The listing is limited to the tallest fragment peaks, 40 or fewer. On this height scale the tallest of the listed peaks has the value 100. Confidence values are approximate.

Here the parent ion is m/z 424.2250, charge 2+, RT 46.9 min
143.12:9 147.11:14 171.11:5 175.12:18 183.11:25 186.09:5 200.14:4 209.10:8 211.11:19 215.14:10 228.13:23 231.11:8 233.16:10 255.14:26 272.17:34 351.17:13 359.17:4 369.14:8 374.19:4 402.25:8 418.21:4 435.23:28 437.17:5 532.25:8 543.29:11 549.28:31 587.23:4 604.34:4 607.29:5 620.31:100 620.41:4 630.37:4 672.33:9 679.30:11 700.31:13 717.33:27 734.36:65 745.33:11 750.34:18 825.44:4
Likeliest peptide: LNANYPR
Estimated confidence: near certain
Also possible: none found
Modifications: none | Monoisotopic mass: 846.4348 Da | Share of listed intensity explained: 64% | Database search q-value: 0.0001 | Protein match: Uncharacterized protein (B9G79_17870, A0A1Z3NCW0) | Location: 826-832 | Organism: Bdellovibrio bacteriovorus | Stretches of unproven order: none
Fragment ions: 175.12 y1+, 186.09 int. NA, 200.14 a2+, 211.11 b2-NH3+, 228.13 b2+, 255.14 y2-NH3+, 272.17 y2+, 359.17 y6-NH3++, 418.21 y3-NH3+, 435.23 y3+, 532.25 y4-NH3+, 549.28 y4+, 620.31 y5+, 717.33 y6-NH3+, 734.36 y6+

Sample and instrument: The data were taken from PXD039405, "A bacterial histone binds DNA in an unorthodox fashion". Sample conditions: organism: Bdellovibrio bacteriovorus; material: cells; extract: whole cell extract; method: Q Exactive, HCD, 120 min gradient. Proteins were digested with trypsin. Precursor fragmentation: HCD.